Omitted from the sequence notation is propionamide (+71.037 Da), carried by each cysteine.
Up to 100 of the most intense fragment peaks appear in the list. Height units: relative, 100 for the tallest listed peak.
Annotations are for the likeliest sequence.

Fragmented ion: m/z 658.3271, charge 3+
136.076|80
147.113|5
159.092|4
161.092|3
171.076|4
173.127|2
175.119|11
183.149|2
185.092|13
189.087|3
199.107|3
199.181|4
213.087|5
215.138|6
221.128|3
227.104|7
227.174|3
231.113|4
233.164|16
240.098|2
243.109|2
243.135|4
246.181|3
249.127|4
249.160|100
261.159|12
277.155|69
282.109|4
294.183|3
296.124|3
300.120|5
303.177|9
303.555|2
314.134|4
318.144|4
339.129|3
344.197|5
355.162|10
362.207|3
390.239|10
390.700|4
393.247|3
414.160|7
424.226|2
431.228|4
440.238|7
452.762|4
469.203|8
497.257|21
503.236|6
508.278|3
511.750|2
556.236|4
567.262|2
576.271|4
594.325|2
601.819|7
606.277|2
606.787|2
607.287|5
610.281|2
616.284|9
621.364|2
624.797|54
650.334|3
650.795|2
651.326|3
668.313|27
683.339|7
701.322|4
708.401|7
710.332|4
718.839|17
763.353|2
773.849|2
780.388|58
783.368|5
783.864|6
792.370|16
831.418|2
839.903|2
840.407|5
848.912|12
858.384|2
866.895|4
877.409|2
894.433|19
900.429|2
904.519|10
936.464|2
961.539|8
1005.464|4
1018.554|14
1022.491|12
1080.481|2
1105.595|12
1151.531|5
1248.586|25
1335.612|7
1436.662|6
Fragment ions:
175.119  y1
303.177  y2
440.238  y3
497.257  y4
683.339  y5
780.388  y6
390.700  y6(2+)
894.433  y7
1022.491  y8
511.750  y8(2+)
1151.531  y9
576.271  y9(2+)
1248.586  y10
624.797  y10(2+)
1335.612  y11
668.313  y11(2+)
1436.662  y12
718.839  y12(2+)
792.370  y13(2+)
848.912  y14(2+)
277.155  b2
390.239  b3
877.409  y7-NH3
1005.464  y8-NH3
503.236  y8-NH3(2+)
567.262  y9-H2O(2+)
616.284  y10-NH3(2+)
783.368  y13-H2O(2+)
783.864  y13-NH3(2+)
839.903  y14-H2O(2+)
840.407  y14-NH3(2+)
249.160  a2
161.092  internal TS-CO
171.076  internal TS-H2O
185.092  internal SP
189.087  internal TS
199.107  internal PE-CO
199.181  internal LL-CO
227.104  internal PE
227.174  internal LL
233.164  internal LF-CO
243.109  internal QN
261.159  internal LF
296.124  internal SPE-H2O
314.134  internal SPE
344.197  internal LFT-H2O
355.162  internal PEQ
362.207  internal LFT
469.203  internal PEQN
606.277  internal PWGHQ
136.076  immonium Y
159.092  immonium W
ID: YLLFTSPEQNPWGHQR, almost certain, 99%
PTMs: none | Chemical formula: C91H129N25O25 | Theoretical neutral mass: 1971.9591 Da | Share of listed intensity explained: 79% | Bond coverage: 14 of 15 | From protein: Amine oxidase (AOC1, Q3MHQ1) | Order taken from the database: Y1-L2

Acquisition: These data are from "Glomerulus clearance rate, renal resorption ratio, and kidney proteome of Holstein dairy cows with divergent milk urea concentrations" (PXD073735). Sample organism: Bos taurus. For digestion, trypsin was used. Acquired on Q Exactive HF.